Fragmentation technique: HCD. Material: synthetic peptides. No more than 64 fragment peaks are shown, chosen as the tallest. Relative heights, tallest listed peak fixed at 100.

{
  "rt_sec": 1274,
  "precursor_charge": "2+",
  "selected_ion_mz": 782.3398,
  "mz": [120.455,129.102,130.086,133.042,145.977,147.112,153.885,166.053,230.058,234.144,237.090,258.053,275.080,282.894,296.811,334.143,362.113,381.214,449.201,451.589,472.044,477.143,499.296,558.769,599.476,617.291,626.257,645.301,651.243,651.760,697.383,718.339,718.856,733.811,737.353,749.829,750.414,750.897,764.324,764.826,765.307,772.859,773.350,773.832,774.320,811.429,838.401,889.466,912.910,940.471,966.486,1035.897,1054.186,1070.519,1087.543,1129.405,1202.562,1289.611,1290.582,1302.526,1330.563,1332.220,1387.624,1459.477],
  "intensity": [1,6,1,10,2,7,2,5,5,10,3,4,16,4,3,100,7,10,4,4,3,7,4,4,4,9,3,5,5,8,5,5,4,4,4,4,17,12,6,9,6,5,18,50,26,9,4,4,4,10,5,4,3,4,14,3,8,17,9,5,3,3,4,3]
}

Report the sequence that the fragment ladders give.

At charge 2+, a precursor m/z of 782.3398 gives a neutral mass of 1562.665 Da.

y ladder from the C-terminus, baseline water + proton = 19.018:
y1 147.112: +128.094 = K
y2 234.144: +87.032 = S
y3 381.214: +147.070 = F
y? 697.383: +316.169 = a gap that this step does not resolve
y? 811.429: +114.046 = N
y? 940.471: +129.042 = E
y? 1087.543: +147.072 = F
y? 1202.562: +115.019 = D
y? 1289.611: +87.049 = S
Beyond the last y ion, up to the whole peptide (MH+): 274.06 = perhaps C(+57.02) + N (order unknown)

The b series is read from the N-terminus and starts from a proton (1.007):
b2 275.080: +274.073 = perhaps C(+57.02) + N (order unknown)
b3 362.113: +87.033 = S
b4 477.143: +115.030 = D

Putting the steps together: (274.073 Da)SDFEN(316.169 Da)FSK. This is not a full sequence.

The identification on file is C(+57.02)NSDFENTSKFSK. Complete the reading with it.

274.073 Da is C(+57.02)N, whose residues add up to 274.074.
316.169 Da is TSK, whose residues add up to 316.175.
Whole peptide: calculated 1562.667 Da, measured 1562.665.

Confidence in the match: 99%
What each peak is:
m/z 147.112: y(1)
m/z 234.144: y(2)
m/z 381.214: y(3)
m/z 697.383: y(6)
m/z 811.429: y(7)
m/z 940.471: y(8)
m/z 1087.543: y(9)
m/z 1202.562: y(10)
m/z 1289.611: y(11)
m/z 645.301: y(11)++
m/z 275.080: b(2)
m/z 362.113: b(3)
m/z 477.143: b(4)
m/z 129.102: y(1)-H2O
m/z 130.086: y(1)-NH3
m/z 1070.519: y(9)-NH3
m/z 258.053: b(2)-NH3
m/z 133.042: a(1)
m/z 773.832: precursor-NH3++